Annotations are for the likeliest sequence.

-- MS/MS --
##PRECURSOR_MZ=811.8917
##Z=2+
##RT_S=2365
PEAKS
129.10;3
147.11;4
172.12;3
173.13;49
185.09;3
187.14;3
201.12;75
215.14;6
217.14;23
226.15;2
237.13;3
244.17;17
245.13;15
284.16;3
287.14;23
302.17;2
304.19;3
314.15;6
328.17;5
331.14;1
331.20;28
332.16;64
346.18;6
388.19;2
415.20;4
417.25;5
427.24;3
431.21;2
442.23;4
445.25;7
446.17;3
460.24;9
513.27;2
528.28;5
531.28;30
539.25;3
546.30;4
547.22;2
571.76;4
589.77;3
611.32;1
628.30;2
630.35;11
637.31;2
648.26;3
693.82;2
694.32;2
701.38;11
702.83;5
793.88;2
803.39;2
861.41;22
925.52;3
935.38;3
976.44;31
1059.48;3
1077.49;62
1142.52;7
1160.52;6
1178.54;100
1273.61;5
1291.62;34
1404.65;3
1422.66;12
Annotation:
| m/z | ion |
|---|---|
| 147.11 | y1+ +K |
| 244.17 | y2+ +P |
| 331.20 | y3+ +S |
| 460.24 | y4+ +E |
| 531.28 | y5+ +A |
| 630.35 | y6+ +V |
| 701.38 | y7+ +A |
| 861.41 | y8+ +C[Carbamidomethyl] |
| 431.21 | y8++ |
| 976.44 | y9+ +D |
| 1077.49 | y10+ +T |
| 539.25 | y10++ |
| 1178.54 | y11+ +T |
| 589.77 | y11++ |
| 1291.62 | y12+ +L |
| 1422.66 | y13+ +M |
| 201.12 | b2+ +SL |
| 332.16 | b3+ +M |
| 445.25 | b4+ +L |
| 546.30 | b5+ +T |
| 129.10 | y1-H2O+ |
| 226.15 | y2-H2O+ |
| 442.23 | y4-H2O+ |
| 513.27 | y5-H2O+ |
| 1059.48 | y10-H2O+ |
| 1160.52 | y11-H2O+ |
| 1273.61 | y12-H2O+ |
| 637.31 | y12-H2O++ |
| 1404.65 | y13-H2O+ |
| 702.83 | y13-H2O++ |
| 314.15 | b3-H2O+ |
| 427.24 | b4-H2O+ |
| 528.28 | b5-H2O+ |
| 173.13 | a2+ |
| 417.25 | a4+ |
| 185.09 | int. SP |
| 187.14 | int. LT-CO |
| 215.14 | int. LT |
| 217.14 | int. LM-CO |
| 245.13 | int. LM |
| 328.17 | int. MLT-H2O |
| 331.14 | int. C[Carbamidomethyl]AV |
| 346.18 | int. MLT |
| 446.17 | int. DC[Carbamidomethyl]AV |
Peptide: SLMLTTDC[Carbamidomethyl]AVAESPK, probability 0.99
Mods: carbamidomethylation on C8
Calculated mass: 1621.7691 Da
Bond coverage: 13 of 14
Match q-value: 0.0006
Protein match: Chaperonin GroEL (groEL, Q0KDR7)
Location: 512-526
Taxon: Cupriavidus necator
Measured neutral mass: 1621.769 Da
Stretches of unproven order: S1-L2

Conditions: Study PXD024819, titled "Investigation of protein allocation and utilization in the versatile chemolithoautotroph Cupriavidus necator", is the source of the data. Organism: Cupriavidus necator H16. Conditions of this sample: strain: H16 (DSM 428); genome: GCA_000009285.2; material: whole cells; setting: chemostat steady state; medium: minimal medium, ammonium limitation (fructose carbon source); dilution rate: 0.20 per hour. Proteins were subjected to digestion with trypsin. Instrument = Q Exactive HF; fragmentation = HCD.